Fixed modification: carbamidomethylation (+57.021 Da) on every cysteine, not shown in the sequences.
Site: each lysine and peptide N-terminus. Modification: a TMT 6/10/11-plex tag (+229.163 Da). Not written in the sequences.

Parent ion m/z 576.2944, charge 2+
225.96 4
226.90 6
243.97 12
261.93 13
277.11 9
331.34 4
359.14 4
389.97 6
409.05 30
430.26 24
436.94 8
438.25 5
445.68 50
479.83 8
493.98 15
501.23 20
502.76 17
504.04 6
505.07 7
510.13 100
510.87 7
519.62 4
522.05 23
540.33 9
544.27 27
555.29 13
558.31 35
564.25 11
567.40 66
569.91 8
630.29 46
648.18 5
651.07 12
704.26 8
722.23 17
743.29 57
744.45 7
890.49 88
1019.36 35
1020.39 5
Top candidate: TVAELM(+15.99)EN, 0.99
Mods: oxidation on M6; Molecular formula: C45[13C]4H83N10[15N]O18S; Monoisotopic mass: 1150.5743 Da; Error: -0.0 ppm; Matched intensity: 58%; Backbone bonds with an ion: 7 of 7; Protein: Polyol phosphate phosphatase PYP1 (PYP1, P53981); Precursor neutral mass: 1150.574 Da; Order not shown by the fragments: none
Annotation: y2 261.93 | y3 409.05 | y4 522.05 | y5 651.07 | y6 722.23 | b1 331.34 | b2 430.26 | b3 501.23 | b4 630.29 | b5 743.29 | b6 890.49 | b7 1019.36 | y2-H2O 243.97 | y4-H2O 504.04 | y4-NH3 505.07 | y6-H2O 704.26 | precursor-H2O^2+ 567.40 | b5 13C 744.45 | b7 13C 1020.39

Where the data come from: Species: Saccharomyces cerevisiae. The fragment scans are low resolution (about ±0.5 m/z).